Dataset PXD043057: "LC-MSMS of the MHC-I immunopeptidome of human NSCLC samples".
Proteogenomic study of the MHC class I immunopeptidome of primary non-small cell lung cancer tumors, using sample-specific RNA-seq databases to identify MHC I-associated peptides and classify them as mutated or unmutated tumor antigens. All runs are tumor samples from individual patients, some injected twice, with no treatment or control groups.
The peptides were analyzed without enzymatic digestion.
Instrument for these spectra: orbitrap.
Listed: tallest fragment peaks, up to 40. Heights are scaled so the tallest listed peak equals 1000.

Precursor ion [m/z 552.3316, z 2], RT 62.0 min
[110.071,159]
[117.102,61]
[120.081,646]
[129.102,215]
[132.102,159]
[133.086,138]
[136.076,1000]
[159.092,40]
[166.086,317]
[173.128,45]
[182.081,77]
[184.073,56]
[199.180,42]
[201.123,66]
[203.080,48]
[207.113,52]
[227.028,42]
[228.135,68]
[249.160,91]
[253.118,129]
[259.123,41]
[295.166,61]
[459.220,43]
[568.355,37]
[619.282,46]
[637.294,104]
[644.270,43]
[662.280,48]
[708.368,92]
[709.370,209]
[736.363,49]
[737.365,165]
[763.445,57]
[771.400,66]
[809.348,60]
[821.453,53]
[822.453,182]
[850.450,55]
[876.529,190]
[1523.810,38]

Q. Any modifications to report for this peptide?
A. Negative.

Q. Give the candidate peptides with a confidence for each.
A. VQLARILQY
Estimated confidence: very likely

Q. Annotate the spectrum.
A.
m/z 136.076: immonium Y
m/z 182.081: y1
m/z 228.135: b2
m/z 568.355: b5
m/z 763.445: y6
m/z 876.529: y7

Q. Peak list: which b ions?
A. b2 and b5.

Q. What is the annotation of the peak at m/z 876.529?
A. At m/z 876.529: y7, corresponding to the last 7 residues (LARILQY), charge 1+.

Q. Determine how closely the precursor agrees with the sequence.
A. Against the calculated m/z of 552.3322, the error is -1.1 ppm.